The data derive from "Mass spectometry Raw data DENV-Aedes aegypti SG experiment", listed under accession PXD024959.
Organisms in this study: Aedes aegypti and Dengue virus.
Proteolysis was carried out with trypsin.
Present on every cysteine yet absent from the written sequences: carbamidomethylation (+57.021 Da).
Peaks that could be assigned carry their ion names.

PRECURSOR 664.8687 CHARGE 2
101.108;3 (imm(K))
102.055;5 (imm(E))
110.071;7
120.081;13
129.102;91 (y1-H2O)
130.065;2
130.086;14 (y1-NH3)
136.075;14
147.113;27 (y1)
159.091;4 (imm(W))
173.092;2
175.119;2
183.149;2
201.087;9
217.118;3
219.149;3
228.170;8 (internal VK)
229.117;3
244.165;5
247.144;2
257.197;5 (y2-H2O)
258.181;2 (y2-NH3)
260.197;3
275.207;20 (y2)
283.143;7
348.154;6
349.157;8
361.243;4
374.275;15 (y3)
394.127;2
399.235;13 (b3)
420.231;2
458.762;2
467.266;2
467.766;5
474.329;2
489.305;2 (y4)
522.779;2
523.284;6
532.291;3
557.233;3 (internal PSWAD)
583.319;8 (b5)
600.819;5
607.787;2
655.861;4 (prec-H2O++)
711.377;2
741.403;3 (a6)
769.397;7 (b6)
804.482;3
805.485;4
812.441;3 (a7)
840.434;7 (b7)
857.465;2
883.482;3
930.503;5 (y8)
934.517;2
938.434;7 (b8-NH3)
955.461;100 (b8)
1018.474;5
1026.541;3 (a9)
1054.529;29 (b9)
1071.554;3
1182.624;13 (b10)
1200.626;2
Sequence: RIEPSWADVKK 50% / RLEPSWADVKK 50%
Measured neutral mass: 1327.723 Da